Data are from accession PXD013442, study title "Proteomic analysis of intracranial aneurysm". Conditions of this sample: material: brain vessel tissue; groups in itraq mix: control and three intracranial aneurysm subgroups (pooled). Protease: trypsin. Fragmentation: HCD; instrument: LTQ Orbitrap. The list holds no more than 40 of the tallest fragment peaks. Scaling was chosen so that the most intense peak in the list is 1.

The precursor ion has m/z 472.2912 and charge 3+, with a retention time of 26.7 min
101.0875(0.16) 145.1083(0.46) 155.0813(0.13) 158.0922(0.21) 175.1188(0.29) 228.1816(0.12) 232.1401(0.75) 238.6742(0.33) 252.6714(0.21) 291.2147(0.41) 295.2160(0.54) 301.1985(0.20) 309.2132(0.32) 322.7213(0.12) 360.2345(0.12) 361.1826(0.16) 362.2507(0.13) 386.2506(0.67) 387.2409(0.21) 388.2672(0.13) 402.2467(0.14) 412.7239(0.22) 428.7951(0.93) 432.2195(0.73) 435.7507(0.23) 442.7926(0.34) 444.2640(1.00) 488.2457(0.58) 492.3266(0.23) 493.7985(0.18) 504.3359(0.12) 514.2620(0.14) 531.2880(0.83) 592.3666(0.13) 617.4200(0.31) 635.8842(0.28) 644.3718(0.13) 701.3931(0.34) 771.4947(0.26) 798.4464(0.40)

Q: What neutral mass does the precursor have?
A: 1413.852 Da, calculated as (m/z − 1.00728) × 3.

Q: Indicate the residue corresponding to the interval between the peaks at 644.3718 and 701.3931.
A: The two peaks differ by 57.0213; this matches glycine (G), residue mass 57.0215.

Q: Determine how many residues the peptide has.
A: 11 residues in total.

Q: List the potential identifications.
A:
1. [+144.1021]-SK[+144.1021]LPGIVAEGR - 99%

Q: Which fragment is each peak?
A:
  145.1083 intact tag
  155.0813 internal PG
  158.0922 y1-NH3
  175.1188 y1
  232.1401 b1
  252.6714 b2^2
  309.2132 b3^2
  361.1826 y3
  386.2506 b5^2
  432.2195 y4
  442.7926 b6^2
  492.3266 b7^2
  504.3359 b2
  514.2620 y5-NH3
  531.2880 y5
  592.3666 b9^2
  617.4200 b3
  644.3718 y6
  701.3931 y7
  771.4947 b5
  798.4464 y8

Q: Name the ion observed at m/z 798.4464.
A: That's y8 at m/z 798.4464, in other words the last 8 residues (PGIVAEGR), charge 1+.

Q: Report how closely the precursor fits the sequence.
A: Calc. m/z 472.2922, error -2.1 ppm.

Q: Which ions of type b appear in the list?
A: b1, b2, b3, b5, b6, b7 and b9.